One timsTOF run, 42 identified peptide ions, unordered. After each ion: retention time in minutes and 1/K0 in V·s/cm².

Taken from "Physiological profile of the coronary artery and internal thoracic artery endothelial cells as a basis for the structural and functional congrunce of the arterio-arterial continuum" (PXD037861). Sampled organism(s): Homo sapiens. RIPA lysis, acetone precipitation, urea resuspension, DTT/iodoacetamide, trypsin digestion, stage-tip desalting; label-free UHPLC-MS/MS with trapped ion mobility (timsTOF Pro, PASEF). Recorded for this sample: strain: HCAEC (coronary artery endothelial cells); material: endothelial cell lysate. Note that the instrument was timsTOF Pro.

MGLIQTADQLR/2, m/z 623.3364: 23.7 min, 1/K0 0.948
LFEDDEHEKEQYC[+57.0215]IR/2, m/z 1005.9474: 16.3 min, 1/K0 1.181
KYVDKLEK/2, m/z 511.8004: 7.6 min, 1/K0 0.894
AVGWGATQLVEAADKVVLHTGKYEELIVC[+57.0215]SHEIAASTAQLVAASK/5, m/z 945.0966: 46.5 min, 1/K0 1.160
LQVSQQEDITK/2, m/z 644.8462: 12.7 min, 1/K0 0.994
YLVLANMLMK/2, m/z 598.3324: 35.8 min, 1/K0 0.936
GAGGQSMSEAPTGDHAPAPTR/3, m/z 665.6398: 10.7 min, 1/K0 0.917
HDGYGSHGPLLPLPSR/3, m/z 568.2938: 20.4 min, 1/K0 0.875
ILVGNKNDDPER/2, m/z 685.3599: 9.6 min, 1/K0 1.008
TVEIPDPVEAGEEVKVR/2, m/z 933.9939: 25.8 min, 1/K0 1.144
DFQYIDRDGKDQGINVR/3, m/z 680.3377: 18.9 min, 1/K0 0.924
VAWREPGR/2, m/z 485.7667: 10.9 min, 1/K0 0.855
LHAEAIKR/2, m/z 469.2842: 6.9 min, 1/K0 0.857
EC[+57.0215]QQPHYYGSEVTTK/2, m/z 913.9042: 11.2 min, 1/K0 1.126
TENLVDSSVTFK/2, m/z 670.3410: 22.7 min, 1/K0 0.996
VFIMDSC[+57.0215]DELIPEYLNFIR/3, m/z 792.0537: 46.6 min, 1/K0 1.044
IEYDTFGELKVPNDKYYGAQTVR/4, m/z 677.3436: 27.0 min, 1/K0 0.954
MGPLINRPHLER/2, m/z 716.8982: 15.2 min, 1/K0 1.078
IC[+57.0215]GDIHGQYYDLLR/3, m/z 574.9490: 25.3 min, 1/K0 0.916
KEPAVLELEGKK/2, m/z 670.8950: 13.7 min, 1/K0 1.021
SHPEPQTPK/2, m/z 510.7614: 6.6 min, 1/K0 0.882
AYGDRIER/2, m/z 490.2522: 8.0 min, 1/K0 0.877
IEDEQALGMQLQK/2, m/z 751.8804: 20.5 min, 1/K0 1.043
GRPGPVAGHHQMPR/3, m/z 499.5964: 7.0 min, 1/K0 0.870
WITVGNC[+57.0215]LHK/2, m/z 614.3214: 18.7 min, 1/K0 0.967
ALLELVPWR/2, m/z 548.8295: 36.4 min, 1/K0 0.902
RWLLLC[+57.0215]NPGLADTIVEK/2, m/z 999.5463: 34.6 min, 1/K0 1.229
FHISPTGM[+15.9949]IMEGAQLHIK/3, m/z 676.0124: 25.9 min, 1/K0 0.951
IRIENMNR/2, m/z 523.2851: 10.7 min, 1/K0 0.881
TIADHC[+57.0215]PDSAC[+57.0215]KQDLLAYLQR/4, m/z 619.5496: 27.1 min, 1/K0 0.879
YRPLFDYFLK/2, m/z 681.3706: 34.4 min, 1/K0 1.005
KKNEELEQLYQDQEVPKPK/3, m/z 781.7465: 17.7 min, 1/K0 1.035
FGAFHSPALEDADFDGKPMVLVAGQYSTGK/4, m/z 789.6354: 33.2 min, 1/K0 1.064
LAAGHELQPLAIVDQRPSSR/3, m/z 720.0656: 23.1 min, 1/K0 1.040
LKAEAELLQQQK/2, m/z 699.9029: 14.9 min, 1/K0 1.050
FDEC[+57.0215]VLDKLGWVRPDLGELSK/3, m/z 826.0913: 37.3 min, 1/K0 1.061
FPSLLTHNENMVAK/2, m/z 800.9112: 23.1 min, 1/K0 1.118
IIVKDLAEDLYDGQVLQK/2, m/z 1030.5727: 33.6 min, 1/K0 1.245
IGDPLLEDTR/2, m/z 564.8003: 20.8 min, 1/K0 0.895
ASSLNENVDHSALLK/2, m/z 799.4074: 16.4 min, 1/K0 1.116
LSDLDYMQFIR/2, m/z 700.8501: 34.8 min, 1/K0 1.006
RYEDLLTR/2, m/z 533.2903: 15.0 min, 1/K0 0.908